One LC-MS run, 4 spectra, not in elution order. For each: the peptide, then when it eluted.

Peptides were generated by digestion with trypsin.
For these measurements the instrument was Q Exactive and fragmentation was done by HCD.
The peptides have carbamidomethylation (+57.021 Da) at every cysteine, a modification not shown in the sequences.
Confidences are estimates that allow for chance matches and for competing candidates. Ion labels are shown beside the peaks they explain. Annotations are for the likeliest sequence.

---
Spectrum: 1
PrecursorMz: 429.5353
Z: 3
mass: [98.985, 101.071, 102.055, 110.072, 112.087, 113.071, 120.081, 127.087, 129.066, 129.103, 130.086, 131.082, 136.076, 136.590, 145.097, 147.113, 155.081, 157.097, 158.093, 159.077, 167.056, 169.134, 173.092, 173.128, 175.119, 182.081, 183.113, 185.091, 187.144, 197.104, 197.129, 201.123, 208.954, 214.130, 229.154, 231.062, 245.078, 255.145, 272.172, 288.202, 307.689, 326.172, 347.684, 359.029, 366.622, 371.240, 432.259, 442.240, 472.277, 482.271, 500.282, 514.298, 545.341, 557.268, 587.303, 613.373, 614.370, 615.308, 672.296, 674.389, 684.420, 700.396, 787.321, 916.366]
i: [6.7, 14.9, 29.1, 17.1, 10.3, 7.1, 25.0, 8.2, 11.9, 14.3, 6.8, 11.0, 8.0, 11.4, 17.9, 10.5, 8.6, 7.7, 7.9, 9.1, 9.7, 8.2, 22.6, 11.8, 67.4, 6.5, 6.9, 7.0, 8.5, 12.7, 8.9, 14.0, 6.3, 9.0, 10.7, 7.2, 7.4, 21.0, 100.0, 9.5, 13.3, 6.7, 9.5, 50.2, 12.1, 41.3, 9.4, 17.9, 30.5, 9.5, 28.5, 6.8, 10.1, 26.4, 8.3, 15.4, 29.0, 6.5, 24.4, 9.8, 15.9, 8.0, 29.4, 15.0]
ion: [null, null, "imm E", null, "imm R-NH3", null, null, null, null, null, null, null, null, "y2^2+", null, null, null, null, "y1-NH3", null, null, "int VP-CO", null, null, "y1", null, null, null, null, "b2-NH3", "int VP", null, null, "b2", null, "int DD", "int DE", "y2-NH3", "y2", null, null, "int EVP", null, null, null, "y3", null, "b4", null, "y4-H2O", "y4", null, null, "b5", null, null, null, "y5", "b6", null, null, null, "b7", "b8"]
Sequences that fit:
* GRLDDDDEVPR (confident)
Eluted at 21.2 min

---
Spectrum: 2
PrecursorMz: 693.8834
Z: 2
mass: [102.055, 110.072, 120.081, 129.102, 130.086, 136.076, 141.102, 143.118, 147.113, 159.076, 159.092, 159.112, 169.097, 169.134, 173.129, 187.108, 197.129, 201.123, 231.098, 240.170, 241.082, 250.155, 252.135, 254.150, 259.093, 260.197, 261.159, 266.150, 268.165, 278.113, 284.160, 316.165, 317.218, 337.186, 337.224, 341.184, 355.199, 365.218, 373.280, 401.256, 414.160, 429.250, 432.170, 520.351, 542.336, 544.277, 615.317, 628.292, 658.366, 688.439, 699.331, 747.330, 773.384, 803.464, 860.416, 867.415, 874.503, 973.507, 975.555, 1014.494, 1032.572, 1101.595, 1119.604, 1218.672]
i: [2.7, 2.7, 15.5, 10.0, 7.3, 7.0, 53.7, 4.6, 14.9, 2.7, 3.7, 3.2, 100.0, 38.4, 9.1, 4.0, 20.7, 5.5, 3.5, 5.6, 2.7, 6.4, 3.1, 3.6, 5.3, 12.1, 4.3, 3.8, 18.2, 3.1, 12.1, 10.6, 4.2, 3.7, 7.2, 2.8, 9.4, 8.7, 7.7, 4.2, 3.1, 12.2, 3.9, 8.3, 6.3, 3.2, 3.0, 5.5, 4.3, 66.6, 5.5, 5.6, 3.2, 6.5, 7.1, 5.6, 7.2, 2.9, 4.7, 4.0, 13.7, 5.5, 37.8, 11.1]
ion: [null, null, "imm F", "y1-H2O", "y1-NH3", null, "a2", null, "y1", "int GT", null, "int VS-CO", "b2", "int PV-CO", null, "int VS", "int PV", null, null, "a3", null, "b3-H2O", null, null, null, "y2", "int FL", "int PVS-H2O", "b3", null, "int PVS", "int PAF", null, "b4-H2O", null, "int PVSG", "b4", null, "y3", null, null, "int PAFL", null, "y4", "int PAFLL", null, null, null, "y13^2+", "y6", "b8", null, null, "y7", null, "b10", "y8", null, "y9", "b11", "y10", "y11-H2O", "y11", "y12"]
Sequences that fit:
* APVSGTADPAFLLK (confident)
Eluted at 32.4 min

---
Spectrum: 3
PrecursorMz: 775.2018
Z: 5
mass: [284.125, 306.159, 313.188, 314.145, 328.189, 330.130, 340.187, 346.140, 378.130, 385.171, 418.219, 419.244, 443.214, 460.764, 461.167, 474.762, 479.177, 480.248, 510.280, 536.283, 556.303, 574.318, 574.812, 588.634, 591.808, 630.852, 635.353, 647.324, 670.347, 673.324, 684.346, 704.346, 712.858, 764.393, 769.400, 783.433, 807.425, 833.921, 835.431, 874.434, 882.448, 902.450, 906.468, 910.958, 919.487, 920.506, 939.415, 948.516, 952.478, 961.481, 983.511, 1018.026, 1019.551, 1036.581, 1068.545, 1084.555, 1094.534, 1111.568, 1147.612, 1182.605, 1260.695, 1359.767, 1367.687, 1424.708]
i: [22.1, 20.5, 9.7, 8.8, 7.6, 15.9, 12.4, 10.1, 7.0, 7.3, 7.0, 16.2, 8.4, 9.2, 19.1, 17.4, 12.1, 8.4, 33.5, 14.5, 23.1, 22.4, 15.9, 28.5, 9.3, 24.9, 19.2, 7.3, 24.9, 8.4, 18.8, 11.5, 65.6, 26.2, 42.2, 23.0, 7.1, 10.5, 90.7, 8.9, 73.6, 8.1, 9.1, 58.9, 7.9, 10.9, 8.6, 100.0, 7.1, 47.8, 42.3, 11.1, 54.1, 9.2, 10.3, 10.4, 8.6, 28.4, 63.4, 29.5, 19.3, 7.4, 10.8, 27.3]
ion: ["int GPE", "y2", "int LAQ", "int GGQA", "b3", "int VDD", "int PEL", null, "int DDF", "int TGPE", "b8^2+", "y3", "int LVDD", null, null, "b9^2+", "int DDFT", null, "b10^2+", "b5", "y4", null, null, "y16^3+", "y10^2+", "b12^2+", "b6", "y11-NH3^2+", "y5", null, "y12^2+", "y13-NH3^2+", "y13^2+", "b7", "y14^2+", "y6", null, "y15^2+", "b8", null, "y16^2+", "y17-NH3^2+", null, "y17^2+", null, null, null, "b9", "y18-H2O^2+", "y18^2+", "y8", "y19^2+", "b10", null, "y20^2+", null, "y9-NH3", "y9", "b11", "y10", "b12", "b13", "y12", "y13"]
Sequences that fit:
* DLVAHVEALAQLVDDFTLTGPELGGQAQAELNHLMR (confident)
Eluted at 49.9 min

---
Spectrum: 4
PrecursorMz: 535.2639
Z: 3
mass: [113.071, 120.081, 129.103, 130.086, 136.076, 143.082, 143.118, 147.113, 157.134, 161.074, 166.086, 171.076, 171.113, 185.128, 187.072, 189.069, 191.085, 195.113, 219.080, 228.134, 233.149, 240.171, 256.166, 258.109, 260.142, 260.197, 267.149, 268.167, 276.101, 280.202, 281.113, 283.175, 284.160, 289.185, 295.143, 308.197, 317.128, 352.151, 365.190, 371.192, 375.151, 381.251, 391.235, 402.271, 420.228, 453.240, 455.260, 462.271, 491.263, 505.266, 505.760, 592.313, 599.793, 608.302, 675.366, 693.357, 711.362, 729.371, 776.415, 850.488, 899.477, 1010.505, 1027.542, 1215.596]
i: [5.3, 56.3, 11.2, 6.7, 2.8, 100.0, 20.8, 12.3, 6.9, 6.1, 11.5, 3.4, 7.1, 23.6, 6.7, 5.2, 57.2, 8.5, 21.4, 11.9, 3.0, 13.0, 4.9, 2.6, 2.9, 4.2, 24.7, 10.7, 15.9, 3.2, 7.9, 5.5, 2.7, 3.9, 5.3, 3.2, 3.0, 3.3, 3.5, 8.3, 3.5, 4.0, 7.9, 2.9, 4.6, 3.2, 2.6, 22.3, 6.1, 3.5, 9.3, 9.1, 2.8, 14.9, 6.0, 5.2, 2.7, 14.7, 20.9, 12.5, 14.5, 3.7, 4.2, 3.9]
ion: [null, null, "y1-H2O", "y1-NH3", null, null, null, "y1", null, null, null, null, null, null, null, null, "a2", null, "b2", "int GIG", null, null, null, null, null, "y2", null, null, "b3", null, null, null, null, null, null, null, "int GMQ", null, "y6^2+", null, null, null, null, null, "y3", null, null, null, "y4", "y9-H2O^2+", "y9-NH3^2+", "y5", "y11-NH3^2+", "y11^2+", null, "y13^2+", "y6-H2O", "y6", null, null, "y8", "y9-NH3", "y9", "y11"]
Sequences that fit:
* SMGIGMQGLHTACLK (confident)
Eluted at 28.3 min